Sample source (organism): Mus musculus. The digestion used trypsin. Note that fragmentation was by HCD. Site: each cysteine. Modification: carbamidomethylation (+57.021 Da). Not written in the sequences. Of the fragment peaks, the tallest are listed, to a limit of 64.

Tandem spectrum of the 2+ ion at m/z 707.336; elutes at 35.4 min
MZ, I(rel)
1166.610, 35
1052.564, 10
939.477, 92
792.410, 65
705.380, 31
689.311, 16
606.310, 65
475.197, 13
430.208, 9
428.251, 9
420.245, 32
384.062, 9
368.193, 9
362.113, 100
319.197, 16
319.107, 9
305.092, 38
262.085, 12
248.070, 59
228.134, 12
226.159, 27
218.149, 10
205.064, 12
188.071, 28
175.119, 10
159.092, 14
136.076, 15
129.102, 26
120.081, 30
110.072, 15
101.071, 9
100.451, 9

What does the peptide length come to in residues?
Residue count: 14.

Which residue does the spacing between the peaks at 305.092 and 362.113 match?
Gap: 57.021 | Match: glycine (G) | Residue mass: 57.021

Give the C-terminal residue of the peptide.
K, that is, lysine.

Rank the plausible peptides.
(+43.01)-GM(+15.99)GGLFSVGETTAK
Estimated confidence: 90%

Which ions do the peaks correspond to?
362.113,b4
939.477,y9
606.310,y6
792.410,y8
248.070,b2
305.092,b3
1166.610,y12
420.245,y4
705.380,y7
120.081,F immonium
129.102,y1-H2O
319.197,y3
475.197,b5
262.085,internal M(+15.99)GG
205.064,internal M(+15.99)G
228.134,internal GGL
1052.564,y10
218.149,y2

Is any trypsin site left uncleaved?
Count: 0.

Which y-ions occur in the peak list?
y2, y3, y4, y6, y7, y8, y9, y10 and y12.

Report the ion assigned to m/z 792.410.
The annotation at m/z 792.410 is y8, which stands for the last 8 residues (SVGETTAK), charge 1+.